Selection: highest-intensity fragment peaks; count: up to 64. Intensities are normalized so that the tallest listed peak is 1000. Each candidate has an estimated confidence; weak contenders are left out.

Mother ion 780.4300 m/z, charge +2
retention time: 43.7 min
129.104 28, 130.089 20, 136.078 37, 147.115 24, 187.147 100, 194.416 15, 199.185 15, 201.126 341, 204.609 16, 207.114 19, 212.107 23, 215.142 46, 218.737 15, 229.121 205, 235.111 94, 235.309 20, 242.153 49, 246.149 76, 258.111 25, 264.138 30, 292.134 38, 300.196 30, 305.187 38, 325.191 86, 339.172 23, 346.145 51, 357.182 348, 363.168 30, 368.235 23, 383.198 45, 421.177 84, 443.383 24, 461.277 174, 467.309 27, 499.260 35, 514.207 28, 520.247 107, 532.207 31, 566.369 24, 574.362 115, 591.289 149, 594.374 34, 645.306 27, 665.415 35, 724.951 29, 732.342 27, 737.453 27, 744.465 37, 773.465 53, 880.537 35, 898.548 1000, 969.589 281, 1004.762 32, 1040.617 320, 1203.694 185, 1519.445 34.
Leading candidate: DLQYAAPGGLIGVGTK 99%
Molecular formula: C70H114N18O22
Calculated mass: 1558.8355 Da
Mass error: +6.4 ppm
Share of listed intensity explained: 79%
Bond coverage: 10 of 15
Precursor neutral mass: 1558.845 Da
Assignments:
m/z 129.104: y1-H2O
m/z 130.089: y1-NH3
m/z 136.078: immonium Y
m/z 147.115: y1
m/z 201.126: a2
m/z 207.114: internal-YA-CO
m/z 212.107: internal-PGG
m/z 229.121: b2
m/z 235.111: internal-YA
m/z 242.153: internal-LQ
m/z 264.138: internal-QY-CO
m/z 292.134: internal-QY
m/z 305.187: y3
m/z 325.191: internal-PGGL
m/z 339.172: b3-H2O
m/z 357.182: b3
m/z 461.277: y5
m/z 520.247: b4
m/z 574.362: y6
m/z 591.289: b5
m/z 645.306: b6-NH3
m/z 744.465: y8
m/z 880.537: y10-H2O
m/z 898.548: y10
m/z 969.589: y11
m/z 1040.617: y12
m/z 1203.694: y13

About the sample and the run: Taxonomy: Homo sapiens. The data were collected using HCD fragmentation.